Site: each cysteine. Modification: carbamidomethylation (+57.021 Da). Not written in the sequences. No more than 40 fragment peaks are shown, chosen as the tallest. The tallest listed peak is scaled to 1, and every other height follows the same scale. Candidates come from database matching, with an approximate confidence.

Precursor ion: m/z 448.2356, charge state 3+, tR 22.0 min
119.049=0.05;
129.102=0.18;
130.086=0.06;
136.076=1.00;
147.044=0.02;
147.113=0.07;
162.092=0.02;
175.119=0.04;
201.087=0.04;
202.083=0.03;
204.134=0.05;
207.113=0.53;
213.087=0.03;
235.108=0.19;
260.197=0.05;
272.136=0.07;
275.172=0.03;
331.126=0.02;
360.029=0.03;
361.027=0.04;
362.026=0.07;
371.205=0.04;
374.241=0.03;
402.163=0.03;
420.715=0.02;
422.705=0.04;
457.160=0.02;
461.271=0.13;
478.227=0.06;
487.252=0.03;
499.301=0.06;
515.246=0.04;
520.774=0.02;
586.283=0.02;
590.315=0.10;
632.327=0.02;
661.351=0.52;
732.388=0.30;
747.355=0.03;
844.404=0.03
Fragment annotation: 147.113 y1+ +K, 204.134 y2+ +G, 275.172 y3+ +A, 632.327 y6+ +EDL, 747.355 y7+ +D, 844.404 y8+ +P, 422.705 y8++, 272.136 b2+ +RD, 371.205 b3+ +V, 499.301 b4+ +K, 420.715 b7++ +PDE, 478.227 b8++ +D, 129.102 y1-H2O+, 130.086 y1-NH3+
Proposed peptide: RDVKPDEDLAGK
Estimated probability: 90%
Molecular formula: C56H95N17O21; Share of listed intensity explained: 18%; Cleavages seen: 10 of 11; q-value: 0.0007; Measured neutral mass: 1341.685 Da; Stretches of unproven order: R1-D2

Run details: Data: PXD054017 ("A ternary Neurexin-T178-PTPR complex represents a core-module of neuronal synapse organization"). Organisms in this study: Mus musculus and Rattus norvegicus. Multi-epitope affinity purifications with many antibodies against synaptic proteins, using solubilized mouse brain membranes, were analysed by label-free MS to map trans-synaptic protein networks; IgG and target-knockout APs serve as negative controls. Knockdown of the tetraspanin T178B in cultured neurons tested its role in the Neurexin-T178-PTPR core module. Recorded for this sample: genotype: T178B knockdown (shRNA); treatment: affinity purification with anti-PTPRS; method: Q Exactive HF-X, HCD top25. Peptides were produced with trypsin as the protease.